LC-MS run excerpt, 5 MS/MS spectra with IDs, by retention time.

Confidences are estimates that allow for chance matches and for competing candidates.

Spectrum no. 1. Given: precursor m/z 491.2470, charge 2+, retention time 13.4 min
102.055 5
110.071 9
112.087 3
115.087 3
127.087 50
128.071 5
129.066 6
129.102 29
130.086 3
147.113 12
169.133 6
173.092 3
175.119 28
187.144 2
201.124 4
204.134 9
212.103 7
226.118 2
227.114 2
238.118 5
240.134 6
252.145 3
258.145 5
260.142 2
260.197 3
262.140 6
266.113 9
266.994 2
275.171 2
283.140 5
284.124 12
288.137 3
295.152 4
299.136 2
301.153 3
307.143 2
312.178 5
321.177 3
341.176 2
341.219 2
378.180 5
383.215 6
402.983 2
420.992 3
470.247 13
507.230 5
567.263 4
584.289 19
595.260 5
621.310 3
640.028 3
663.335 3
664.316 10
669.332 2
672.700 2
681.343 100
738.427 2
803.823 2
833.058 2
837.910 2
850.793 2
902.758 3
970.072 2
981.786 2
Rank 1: [+43.0058]-EKPNSAHR [confident]
Fragment ions: [(175.119, "y1"), (312.178, "y2"), (383.215, "y3"), (470.247, "y4"), (584.289, "y5"), (681.343, "y6"), (341.176, "y6^2"), (301.153, "b2"), (295.152, "y2-NH3"), (227.114, "y4-NH3^2"), (567.263, "y5-NH3"), (663.335, "y6-H2O"), (664.316, "y6-NH3"), (283.140, "b2-H2O"), (284.124, "b2-NH3"), (212.103, "int. PN"), (299.136, "int. PNS"), (507.230, "int. PNSAH"), (102.055, "E immonium"), (110.071, "H immonium"), (112.087, "R-NH3 immonium")]

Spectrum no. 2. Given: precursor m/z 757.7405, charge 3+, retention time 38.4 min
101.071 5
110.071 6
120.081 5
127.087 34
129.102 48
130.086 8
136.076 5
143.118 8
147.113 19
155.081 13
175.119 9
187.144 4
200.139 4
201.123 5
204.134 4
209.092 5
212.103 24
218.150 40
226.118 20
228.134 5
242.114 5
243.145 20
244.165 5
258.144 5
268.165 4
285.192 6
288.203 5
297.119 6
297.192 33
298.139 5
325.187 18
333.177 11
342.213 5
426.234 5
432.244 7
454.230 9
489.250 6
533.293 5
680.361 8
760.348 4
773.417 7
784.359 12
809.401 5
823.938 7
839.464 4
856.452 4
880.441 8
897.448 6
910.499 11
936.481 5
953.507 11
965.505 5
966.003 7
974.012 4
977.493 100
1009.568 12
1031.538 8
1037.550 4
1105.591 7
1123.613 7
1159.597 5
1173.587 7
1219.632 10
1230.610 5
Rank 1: GPGLEK[+43.0058]TGVAVNKPAEFTVDAK [probable]; GPGLEKTGVAVNK[+43.0058]PAEFTVDAK [unlikely]
Localization is not certain.
Fragment ions (first sequence): [(147.113, "y1"), (218.150, "y2"), (333.177, "y3"), (432.244, "y4"), (533.293, "y5"), (680.361, "y6"), (809.401, "y7"), (880.441, "y8"), (977.493, "y9"), (489.250, "y9^2"), (1105.591, "y10"), (1219.632, "y11"), (773.417, "y15^2"), (823.938, "y16^2"), (974.012, "y18^2"), (155.081, "b2"), (212.103, "b3"), (325.187, "b4"), (454.230, "b5"), (953.507, "b10"), (129.102, "y1-H2O"), (130.086, "y1-NH3"), (200.139, "y2-H2O"), (201.123, "y2-NH3"), (258.144, "y5-H2O^2"), (965.505, "y18-NH3^2"), (936.481, "b10-NH3"), (127.087, "a2"), (297.192, "a4"), (426.234, "a5"), (228.134, "int. GVA"), (243.145, "int. NK"), (268.165, "int. PGL"), (298.139, "int. PAE"), (342.213, "int. VNK"), (120.081, "F immonium"), (966.003, "y18-NH3^2 M+1")]

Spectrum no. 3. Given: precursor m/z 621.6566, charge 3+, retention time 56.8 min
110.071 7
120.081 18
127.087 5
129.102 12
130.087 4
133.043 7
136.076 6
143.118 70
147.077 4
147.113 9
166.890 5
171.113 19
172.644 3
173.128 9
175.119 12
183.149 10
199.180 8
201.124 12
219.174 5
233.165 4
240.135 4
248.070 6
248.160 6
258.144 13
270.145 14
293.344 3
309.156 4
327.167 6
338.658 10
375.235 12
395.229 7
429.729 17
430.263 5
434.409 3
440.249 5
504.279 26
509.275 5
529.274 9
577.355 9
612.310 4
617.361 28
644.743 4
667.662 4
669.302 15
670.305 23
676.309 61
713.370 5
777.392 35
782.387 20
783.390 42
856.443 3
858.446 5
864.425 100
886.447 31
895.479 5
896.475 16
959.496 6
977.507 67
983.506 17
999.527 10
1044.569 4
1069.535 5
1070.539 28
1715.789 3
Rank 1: SGLRDM[+15.9949]PLLSC[+57.0215]LESLR [confident]
Fragment ions: [(175.119, "y1"), (375.235, "y3"), (504.279, "y4"), (617.361, "y5"), (777.392, "y6"), (864.425, "y7"), (977.507, "y8"), (258.144, "b3"), (529.274, "b5"), (676.309, "b6"), (338.658, "b6^2"), (886.447, "b8"), (999.527, "b9"), (959.496, "y8-H2O"), (240.135, "b3-H2O"), (612.310, "b6-CH4SO"), (1069.535, "b10-NH3"), (858.446, "a8"), (143.118, "int. GL-CO"), (171.113, "int. GL"), (173.128, "int. LS-CO"), (201.124, "int. LS"), (248.070, "int. SC[+57.0215]"), (133.043, "C(cam) immonium")]

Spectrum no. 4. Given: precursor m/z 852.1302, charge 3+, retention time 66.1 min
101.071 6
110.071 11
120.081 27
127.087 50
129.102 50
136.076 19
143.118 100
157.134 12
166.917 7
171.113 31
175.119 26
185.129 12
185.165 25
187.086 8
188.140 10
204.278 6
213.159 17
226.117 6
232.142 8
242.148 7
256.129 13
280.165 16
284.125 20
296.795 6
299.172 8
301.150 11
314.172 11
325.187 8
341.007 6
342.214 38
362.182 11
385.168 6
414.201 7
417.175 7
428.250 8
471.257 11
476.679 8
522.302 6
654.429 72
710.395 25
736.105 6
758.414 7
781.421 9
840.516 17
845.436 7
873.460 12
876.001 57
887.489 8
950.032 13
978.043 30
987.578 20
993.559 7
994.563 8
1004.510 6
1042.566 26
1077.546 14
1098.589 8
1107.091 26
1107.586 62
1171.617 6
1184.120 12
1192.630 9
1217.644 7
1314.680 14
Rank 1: [+43.0058]-AVKEEGFPIRPHYFWPLLVGR [probable]
Fragment ions: [(175.119, "y1"), (232.142, "y2"), (654.429, "y6"), (840.516, "y7"), (987.578, "y8"), (876.001, "y14^2"), (978.043, "y16^2"), (1042.566, "y17^2"), (1107.091, "y18^2"), (342.214, "b3"), (471.257, "b4"), (1098.589, "y18-NH3^2"), (325.187, "b3-NH3"), (110.071, "H immonium"), (120.081, "F immonium"), (136.076, "Y immonium"), (1107.586, "y18^2 M+1")]

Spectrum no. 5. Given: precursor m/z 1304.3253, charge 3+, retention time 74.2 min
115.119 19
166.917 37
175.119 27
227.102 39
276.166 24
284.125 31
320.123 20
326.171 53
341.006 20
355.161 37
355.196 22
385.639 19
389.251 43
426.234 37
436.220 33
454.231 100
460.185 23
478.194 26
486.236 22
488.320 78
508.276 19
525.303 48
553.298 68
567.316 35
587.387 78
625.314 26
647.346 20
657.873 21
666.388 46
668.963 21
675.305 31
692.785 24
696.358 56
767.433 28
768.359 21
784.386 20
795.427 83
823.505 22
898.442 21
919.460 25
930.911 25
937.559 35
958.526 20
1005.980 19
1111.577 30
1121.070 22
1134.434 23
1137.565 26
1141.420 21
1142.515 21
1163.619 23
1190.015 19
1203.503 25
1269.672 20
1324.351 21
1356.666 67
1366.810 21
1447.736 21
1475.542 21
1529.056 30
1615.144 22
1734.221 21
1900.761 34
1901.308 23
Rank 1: VAGPEVLEPM[+15.9949]QLNFFLSNPVEQVSC[+57.0215]GDNHVVVLTR [probable]
Fragment ions: [(175.119, "y1"), (276.166, "y2"), (389.251, "y3"), (488.320, "y4"), (587.387, "y5"), (823.505, "y7"), (937.559, "y8"), (1356.666, "y12"), (454.231, "b5"), (553.298, "b6"), (666.388, "b7"), (795.427, "b8"), (436.220, "b5-H2O"), (426.234, "a5"), (525.303, "a6"), (767.433, "a8"), (284.125, "int. GPE"), (326.171, "int. PEV"), (355.161, "int. AGPE"), (486.236, "int. PM[+15.9949]QL")]

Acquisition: This one is from Homo sapiens. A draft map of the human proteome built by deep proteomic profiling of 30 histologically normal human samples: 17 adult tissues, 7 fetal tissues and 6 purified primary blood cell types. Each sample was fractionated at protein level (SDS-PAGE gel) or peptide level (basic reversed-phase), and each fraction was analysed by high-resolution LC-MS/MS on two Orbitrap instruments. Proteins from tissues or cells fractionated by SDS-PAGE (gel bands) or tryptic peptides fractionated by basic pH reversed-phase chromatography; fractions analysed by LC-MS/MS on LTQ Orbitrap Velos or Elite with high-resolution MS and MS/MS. The proteins underwent trypsin digestion. Peptide fragmentation: HCD.